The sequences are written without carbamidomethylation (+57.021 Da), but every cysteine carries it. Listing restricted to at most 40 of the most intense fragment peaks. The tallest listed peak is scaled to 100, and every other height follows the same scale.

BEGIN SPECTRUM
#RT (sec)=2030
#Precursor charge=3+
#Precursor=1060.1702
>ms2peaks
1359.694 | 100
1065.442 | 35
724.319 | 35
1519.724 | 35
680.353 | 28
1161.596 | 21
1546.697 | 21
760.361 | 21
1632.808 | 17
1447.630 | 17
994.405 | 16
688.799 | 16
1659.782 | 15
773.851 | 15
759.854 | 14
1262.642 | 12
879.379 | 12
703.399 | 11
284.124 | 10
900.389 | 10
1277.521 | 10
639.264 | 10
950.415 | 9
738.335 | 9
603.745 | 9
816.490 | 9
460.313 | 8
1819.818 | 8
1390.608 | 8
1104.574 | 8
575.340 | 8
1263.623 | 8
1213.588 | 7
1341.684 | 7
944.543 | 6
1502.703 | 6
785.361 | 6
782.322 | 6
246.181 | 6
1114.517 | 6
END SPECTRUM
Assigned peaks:
y2: 246.181
b3: 284.124
y4: 460.313
y5: 575.340
b13(2+): 639.264
y12(2+): 680.353
y6: 703.399
b15(2+): 724.319
y13(2+): 760.361
b16(2+): 773.851
y7: 816.490
b9: 879.379
y8: 944.543
b10: 950.415
b11: 1065.442
y9: 1104.574
y10: 1161.596
y11: 1262.642
b13: 1277.521
y12-18: 1341.684
y12: 1359.694
b14: 1390.608
b15: 1447.630
y13-17: 1502.703
y13: 1519.724
b16: 1546.697
y14: 1632.808
b17: 1659.782
b18: 1819.818
Match: APDAGGCLHADPDLGVLCPTGCQLQDTLVK [very strong, 99%]
Molecular formula: C133H216N38O46S3 | Monoisotopic mass: 3177.4893 Da | Precursor error: -0.2 ppm | Matched intensity: 83% | Backbone bonds with an ion: 19 of 29 | Protein match: Fibrinogen beta chain (FGB, A0A8M1FDK5) | Protein positions: 170-199

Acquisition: The specimen is from Ursus arctos arctos. Plasma proteomics of wild subadult Scandinavian brown bears sampled during hibernation (winter) and in the active state (summer). Paired winter and summer samples from the same bears allow identification of proteins linked to hibernation physiology. Conditions of this sample: material: blood plasma (EDTA); extract: 50K MWCO filter permeate. The digesting enzyme was trypsin. Instrument: Q Exactive HF, HCD.